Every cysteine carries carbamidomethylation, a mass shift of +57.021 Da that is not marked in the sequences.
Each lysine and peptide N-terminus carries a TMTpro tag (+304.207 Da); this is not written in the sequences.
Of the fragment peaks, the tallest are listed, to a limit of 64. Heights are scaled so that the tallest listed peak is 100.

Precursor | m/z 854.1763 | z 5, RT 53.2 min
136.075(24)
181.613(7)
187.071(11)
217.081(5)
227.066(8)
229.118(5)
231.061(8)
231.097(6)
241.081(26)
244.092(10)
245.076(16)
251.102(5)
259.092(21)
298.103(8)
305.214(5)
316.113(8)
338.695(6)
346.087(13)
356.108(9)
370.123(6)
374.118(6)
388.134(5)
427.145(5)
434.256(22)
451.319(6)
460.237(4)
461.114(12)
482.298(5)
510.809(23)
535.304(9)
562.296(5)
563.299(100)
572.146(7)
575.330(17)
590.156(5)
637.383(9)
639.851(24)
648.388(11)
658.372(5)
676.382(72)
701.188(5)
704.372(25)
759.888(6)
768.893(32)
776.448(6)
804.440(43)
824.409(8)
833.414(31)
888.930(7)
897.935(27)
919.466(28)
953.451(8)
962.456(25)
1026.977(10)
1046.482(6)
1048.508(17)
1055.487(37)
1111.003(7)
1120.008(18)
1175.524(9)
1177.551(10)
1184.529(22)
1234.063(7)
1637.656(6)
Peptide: EEIQDEEDDDDYVEEGEEEEEEEEGGLRGEK (0.99)
Modifications: only the fixed ones | Explained intensity: 95% | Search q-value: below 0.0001 | Source protein: Acidic leucine-rich nuclear phosphoprotein 32 family member E (ANP32E, Q9BTT0) | Protein positions: 224-254 | Protein's organism: Homo sapiens | Observed mass: 4265.845 Da | Residues whose order the peaks leave open: G26-R28, G29-E30
Annotation: 136.075 [imm Y]; 187.071 [int(EG)]; 217.081 [int(DE-CO)]; 227.066 [int(DE-H2O)]; 229.118 [int(VE)]; 231.061 [int(DD)]; 231.097 [int(EE-CO)]; 241.081 [int(EE-H2O)]; 244.092 [int(QD)]; 245.076 [int(DE)]; 259.092 [int(EE)]; 298.103 [int(EEG-H2O)]; 305.214 [cleaved tag]; 316.113 [int(EEG)]; 346.087 [int(DDD)]; 356.108 [int(DEE-H2O)]; 370.123 [int(EEE-H2O)]; 374.118 [int(DEE)]; 388.134 [int(EEE)]; 434.256 [b1]; 451.319 [y1]; 461.114 [int(DDDD)]; 482.298 [y6 2+]; 510.809 [y7 2+]; 535.304 [a2]; 563.299 [b2]; 575.330 [y8 2+]; 637.383 [y3]; 639.851 [y9 2+]; 648.388 [a3]; 658.372 [b3-H2O]; 676.382 [b3]; 704.372 [y10 2+]; 759.888 [y11-H2O 2+]; 768.893 [y11 2+]; 776.448 [a4]; 804.440 [b4]; 824.409 [y12-H2O 2+]; 833.414 [y12 2+]; 888.930 [y13-H2O 2+]; 897.935 [y13 2+]; 919.466 [b5]; 953.451 [y14-H2O 2+]; 962.456 [y14 2+]; 1026.977 [y15 2+]; 1046.482 [y16-H2O 2+]; 1048.508 [b6]; 1055.487 [y16 2+]; 1111.003 [y17-H2O 2+]; 1120.008 [y17 2+]; 1175.524 [y18-H2O 2+]; 1177.551 [b7]; 1184.529 [y18 2+]; 1234.063 [y19 2+]; 1637.656 [b11]

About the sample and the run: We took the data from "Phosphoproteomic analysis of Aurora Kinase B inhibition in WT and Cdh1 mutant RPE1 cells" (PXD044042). The sample was prepared from Homo sapiens. Sample details: strain: RPE1; material: cells; tmt mix: wild type and Cdh1 mutant, barasertib and untreated. Protein cleavage by trypsin. MS instrument: Orbitrap Eclipse | fragmentation: HCD.